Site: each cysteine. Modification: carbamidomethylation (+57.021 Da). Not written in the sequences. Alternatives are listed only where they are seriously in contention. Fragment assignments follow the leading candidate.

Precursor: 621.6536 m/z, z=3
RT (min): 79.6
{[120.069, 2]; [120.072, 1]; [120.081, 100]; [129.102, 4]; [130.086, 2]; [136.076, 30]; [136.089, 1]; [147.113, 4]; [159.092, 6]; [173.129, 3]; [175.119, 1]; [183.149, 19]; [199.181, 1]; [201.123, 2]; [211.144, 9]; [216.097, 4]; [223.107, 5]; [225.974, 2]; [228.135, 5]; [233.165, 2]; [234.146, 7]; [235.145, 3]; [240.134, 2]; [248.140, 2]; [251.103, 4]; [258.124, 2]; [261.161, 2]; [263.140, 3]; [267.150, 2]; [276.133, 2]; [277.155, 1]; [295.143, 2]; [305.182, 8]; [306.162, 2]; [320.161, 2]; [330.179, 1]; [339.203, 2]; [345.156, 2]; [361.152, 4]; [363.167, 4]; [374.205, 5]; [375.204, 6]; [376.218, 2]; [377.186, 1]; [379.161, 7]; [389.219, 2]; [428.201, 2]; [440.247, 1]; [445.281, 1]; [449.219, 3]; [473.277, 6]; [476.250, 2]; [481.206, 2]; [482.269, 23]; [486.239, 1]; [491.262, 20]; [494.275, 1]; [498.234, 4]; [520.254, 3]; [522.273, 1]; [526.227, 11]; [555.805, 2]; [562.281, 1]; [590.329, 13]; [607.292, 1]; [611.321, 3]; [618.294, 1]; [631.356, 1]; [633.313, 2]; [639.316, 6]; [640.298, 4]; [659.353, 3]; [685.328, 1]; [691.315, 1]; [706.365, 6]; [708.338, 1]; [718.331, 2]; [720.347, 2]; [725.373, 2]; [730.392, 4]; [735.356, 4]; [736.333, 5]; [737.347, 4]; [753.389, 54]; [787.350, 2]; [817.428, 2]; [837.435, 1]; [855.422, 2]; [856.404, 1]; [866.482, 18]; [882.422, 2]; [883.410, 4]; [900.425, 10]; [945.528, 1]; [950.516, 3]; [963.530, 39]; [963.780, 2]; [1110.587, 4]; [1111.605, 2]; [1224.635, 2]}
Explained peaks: Imm-F (120.081) | y6 (753.389) | y8 (963.530) | Imm-Y (136.076) | y8^2 (482.269) | y4 (491.262) | internal PI-CO (183.149) | y7 (866.482) | y5 (590.329) | b4 (526.227) | b7 (900.425) | internal PI (211.144) | y3 (305.182) | b3 (379.161) | y2 (234.146) | internal PIYV (473.277) | b5 (639.316) | Imm-W (159.092) | internal FIN (375.204) | internal PIY (374.205) | b6-NH3 (736.333) | a2 (223.107) | internal IN (228.135) | b6-H2O (735.356) | internal PIYVWA (730.392) | internal SQ (216.097) | y9 (1110.587) | b3-H2O (361.152) | b7-NH3 (883.410) | y1-H2O (129.102) | internal SQF (363.167) | y1 (147.113) | b2 (251.103) | a4 (498.234) | internal YVW (449.219) | internal PIYVW (659.353) | internal YVWA (520.254) | internal YV-CO (235.145) | a5 (611.321) | internal YV (263.140) | y9^2 (555.805) | internal WAS (345.156) | b7-H2O (882.422) | internal FI-CO (233.165) | internal QFI (389.219) | y10 (1224.635) | y1-NH3 (130.086) | internal FI (261.161) | internal SQFI (476.250) | internal WA (258.124) | internal QF (276.133) | internal QF-CO (248.140) | y8-H2O (945.528) | internal IY (277.155) | internal FINF (522.273)
Best candidate: YSQFINFPIYVWASK
Estimated confidence: 99%
Modifications: none; Theoretical neutral mass: 1861.9403 Da; Intensity explained: 85%; Backbone bonds with an ion: 13 of 14; Residues whose order the peaks leave open: Y1-S2

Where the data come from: Sample species: Scophthalmus maximus. The sample: material: liver lipid droplets; time: 48 hours post-injection; treatment: PBS injection (control). Digestion: trypsin. Acquisition details: instrument Q Exactive HF, fragmentation HCD.